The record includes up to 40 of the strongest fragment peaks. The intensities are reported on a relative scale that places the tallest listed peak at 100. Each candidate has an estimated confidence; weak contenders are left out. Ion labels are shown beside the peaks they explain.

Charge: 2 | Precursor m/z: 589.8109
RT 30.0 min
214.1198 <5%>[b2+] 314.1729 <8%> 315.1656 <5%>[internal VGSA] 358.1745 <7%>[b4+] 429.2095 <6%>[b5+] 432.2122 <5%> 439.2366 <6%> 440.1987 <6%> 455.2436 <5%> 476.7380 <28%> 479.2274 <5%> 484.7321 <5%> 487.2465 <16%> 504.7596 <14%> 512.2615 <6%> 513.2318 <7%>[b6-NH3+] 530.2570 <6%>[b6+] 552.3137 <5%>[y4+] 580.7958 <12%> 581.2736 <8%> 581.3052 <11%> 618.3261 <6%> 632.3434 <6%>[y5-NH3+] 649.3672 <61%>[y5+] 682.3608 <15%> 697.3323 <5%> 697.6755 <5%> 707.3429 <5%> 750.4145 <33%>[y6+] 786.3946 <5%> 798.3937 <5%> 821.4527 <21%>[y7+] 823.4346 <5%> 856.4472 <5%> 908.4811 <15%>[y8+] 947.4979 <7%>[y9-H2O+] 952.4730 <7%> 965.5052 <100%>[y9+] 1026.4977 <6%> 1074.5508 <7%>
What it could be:
  NVGSATPLYTR	0.99
PTMs: none; Mass error: -1.6 ppm; Intensity explained: 57%; Bonds covered: 6 of 10; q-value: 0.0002; Residues the ladder does not order: N1-V2, L8-R11

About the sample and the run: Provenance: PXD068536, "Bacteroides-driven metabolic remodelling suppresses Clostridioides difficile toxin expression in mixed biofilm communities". The sample originates from Phocaeicola dorei CL02T00C15. Recorded for this sample: strain: CL02T00C15; medium: SAB+ broth. Proteins were cut into peptides with trypsin. Run on timsTOF Pro.